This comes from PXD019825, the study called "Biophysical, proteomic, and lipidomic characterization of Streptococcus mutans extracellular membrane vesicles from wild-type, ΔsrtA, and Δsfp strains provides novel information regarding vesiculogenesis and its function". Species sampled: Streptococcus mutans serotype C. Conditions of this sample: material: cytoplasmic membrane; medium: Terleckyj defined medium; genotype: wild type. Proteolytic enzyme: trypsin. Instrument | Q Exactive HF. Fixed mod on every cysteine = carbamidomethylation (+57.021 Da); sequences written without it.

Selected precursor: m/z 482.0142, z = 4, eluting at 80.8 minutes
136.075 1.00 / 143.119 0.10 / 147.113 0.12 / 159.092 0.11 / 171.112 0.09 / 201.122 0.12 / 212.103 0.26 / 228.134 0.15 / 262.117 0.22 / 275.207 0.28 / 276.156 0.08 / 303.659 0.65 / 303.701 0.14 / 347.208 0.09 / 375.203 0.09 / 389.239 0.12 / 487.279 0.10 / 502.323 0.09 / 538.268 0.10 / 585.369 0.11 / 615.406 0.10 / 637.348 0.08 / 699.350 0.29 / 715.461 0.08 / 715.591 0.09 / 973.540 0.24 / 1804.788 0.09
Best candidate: FGGLLMYGIPNMKLDKK
Confidence in the match: probable
Runners-up: none in contention
Mods: none; Formula: C89H145N21O22S2; Monoisotopic mass: 1924.0314 Da; Share of listed intensity explained: 61%; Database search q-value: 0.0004; From protein: Glutamate synthase subunit beta (IGS65_006030, A0AAX1K0D5); Taxon: Streptococcus mutans; Observed mass: 1924.028 Da
Peaks accounted for:
147.113,y1 +K
275.207,y2 +K
973.540,y8
487.279,y8++
262.117,b3 +FGG
375.203,b4 +L
347.208,a4
143.119,internal GL-CO
171.112,internal GL
212.103,internal PN
228.134,internal GGL
699.350,internal PNMKLD
136.075,immonium Y